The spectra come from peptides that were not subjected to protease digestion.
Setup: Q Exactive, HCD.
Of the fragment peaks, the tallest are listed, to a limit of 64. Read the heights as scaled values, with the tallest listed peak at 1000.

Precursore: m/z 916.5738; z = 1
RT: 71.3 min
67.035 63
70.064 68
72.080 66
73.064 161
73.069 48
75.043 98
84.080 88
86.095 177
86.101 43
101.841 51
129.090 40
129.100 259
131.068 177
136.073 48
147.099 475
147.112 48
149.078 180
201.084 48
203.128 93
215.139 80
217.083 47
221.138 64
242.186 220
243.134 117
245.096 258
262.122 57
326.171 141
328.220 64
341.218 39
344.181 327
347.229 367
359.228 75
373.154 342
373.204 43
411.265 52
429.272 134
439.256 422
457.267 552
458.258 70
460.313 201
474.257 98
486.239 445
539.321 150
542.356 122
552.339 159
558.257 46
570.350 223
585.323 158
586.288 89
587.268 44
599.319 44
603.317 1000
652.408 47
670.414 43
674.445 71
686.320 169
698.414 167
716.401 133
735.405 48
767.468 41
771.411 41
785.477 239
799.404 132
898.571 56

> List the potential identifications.
LETIIKSL
Estimated confidence: 90%
Alternative assignments: LETIILSK - 5%

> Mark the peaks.
84.080 = imm. K-NH3 | 86.095 = imm. L/I | 215.139 = a2 | 243.134 = b2 | 328.220 = internal-TII | 344.181 = b3 | 347.229 = y3 | 429.272 = a4 | 439.256 = b4-H2O | 457.267 = b4 | 460.313 = y4 | 542.356 = a5 | 552.339 = b5-H2O | 570.350 = b5 | 674.445 = y6 | 767.468 = b7-H2O | 785.477 = b7